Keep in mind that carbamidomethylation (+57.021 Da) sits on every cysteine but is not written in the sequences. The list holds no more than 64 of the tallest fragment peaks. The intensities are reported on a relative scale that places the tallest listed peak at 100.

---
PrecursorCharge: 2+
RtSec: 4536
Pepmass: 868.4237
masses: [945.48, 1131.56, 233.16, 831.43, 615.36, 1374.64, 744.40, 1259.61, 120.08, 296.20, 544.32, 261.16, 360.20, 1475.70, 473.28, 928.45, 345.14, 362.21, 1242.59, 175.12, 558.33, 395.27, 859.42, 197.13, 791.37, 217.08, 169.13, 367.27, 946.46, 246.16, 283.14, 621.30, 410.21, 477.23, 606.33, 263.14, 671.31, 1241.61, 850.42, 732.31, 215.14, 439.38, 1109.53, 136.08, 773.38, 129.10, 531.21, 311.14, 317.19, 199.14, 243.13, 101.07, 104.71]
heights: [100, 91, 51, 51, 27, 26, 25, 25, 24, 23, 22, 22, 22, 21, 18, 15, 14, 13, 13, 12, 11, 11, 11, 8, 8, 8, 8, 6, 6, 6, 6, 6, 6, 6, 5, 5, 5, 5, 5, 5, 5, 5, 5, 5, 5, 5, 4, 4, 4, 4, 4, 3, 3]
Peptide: FLTDQWNSEAALNAR
Conf.: 0.99
Not ruled out: nothing close
Elemental formula: C76H114N22O25
Share of listed intensity explained: 81%
Backbone bonds with an ion: 13 of 14
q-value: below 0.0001
Fragment assignments:
Q immonium	101.07
F immonium	120.08
y1	175.12
int(LT-18)	197.13
int(LT)	215.14
int(TD)	217.08
a2	233.16
y2	246.16
b2	261.16
int(TDQ)	345.14
y3	360.20
b3	362.21
y4	473.28
b4	477.23
y5	544.32
y6	615.36
y11-18(2+)	621.30
y7	744.40
b6	791.37
y8	831.43
prec-18(2+)	859.42
y9-17	928.45
y9	945.48
y10	1131.56
y11-18	1241.61
y11-17	1242.59
y11	1259.61
y12	1374.64
y13	1475.70

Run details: The origin of the sample is Lathyrus oleraceus. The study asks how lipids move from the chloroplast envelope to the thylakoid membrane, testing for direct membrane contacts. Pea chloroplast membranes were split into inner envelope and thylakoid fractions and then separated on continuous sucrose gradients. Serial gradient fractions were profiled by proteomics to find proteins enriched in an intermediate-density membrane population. Experimental condition: material: chloroplast membrane fraction; extract: sucrose gradient membrane fraction, in-gel tryptic digest. Digestion: trypsin. Spectrometer: Orbitrap Eclipse.